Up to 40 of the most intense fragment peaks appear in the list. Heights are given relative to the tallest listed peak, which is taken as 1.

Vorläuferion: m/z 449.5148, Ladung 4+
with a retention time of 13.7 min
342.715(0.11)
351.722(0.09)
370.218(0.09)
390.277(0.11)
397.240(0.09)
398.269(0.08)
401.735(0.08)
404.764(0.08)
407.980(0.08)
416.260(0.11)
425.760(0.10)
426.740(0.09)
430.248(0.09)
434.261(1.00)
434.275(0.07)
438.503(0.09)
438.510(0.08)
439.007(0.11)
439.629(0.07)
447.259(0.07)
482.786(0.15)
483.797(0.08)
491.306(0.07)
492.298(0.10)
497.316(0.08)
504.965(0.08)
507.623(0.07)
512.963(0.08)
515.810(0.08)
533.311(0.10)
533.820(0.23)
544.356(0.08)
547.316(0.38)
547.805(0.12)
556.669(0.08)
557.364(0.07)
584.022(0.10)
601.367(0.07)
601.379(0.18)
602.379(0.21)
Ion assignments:
ion	m/z
y(6)-H2O(2+)	342.715
y(6)(2+)	351.722
b(4)	370.218
y(3)	416.260
b(8)(2+)	434.261
b(9)(2+)	482.786
y(4)	544.356
b(10)(2+)	547.316
y(5)	601.379
Peptide: GGRVIRLDPETGKRLQ
Assignment confidence: 90%
Modifications: none; Elemental formula: C76H135N27O23; Share of listed intensity explained: 43%; Cleavages seen: 7 of 15; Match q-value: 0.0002; From protein: Regucalcin (Rgn, Q64374); Protein positions: 221-236; Neutral mass: 1794.030 Da

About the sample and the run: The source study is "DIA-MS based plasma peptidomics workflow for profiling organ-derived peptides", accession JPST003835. The sample under study is from Mus musculus. Sample details: material: liver; extract: endogenous peptide extract. The peptides under study were measured in the absence of a protease digestion step. Acquisition was done on timsTOF HT.